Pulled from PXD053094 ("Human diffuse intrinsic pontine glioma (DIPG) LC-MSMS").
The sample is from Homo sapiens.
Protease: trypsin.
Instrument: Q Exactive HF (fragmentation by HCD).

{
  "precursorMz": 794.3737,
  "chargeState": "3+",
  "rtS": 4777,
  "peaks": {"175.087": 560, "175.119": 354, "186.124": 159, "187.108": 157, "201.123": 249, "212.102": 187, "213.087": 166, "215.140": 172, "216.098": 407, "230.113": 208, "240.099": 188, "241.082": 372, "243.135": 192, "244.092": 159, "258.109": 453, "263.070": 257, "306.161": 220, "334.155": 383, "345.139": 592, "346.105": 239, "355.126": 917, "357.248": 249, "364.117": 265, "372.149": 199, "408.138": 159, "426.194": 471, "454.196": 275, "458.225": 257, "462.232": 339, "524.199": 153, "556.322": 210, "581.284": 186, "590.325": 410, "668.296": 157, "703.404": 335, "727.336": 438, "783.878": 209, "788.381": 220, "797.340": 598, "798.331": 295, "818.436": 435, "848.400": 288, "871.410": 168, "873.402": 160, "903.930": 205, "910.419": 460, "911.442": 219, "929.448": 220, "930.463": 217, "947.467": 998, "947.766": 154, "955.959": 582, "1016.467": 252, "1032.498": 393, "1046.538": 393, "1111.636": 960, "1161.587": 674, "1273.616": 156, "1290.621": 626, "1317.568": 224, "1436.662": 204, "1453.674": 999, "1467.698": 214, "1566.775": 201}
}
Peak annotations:
462.232	y4
590.325	y5 +K
703.404	y6 +L
818.436	y7 +D
947.467	y8 +E
1046.538	y9 +V
1161.587	y10 +D
581.284	y10^2+
1290.621	y11 +E
1453.674	y12 +Y
727.336	y12^2+
1566.775	y13 +I
783.878	y13^2+
848.400	y14^2+ +E
955.959	y16^2+ +SQ
258.109	b2 +QE
372.149	b3 +N
930.463	y8-NH3
1436.662	y12-NH3
903.930	y15-NH3^2+
240.099	b2-H2O
241.082	b2-NH3
355.126	b3-NH3
454.196	b4-NH3
668.296	b6-H2O
797.340	b7-H2O
798.331	b7-NH3
910.419	b8-H2O
1317.568	b11-H2O
230.113	a2
788.381	p-H2O^3+
187.108	int(VS)
215.140	int(EI-CO)
216.098	int(SQ)
243.135	int(EI)
244.092	int(EN)
345.139	int(SQE)
408.138	int(YED)
458.225	int(SQEI)
Candidates, best first:
- QENVSQEIYEDVEDLKNNSK: very strong, 99%
Modifications: none
Monoisotopic mass: 2380.1030 Da
Bonds covered: 14 of 19
From protein: Cilia- and flagella-associated protein 97 (CFAP97, Q9P2B7)
Location: 284-303
Organism: Homo sapiens
Order taken from the database: Q1-E2, S5-Q6, N17-K20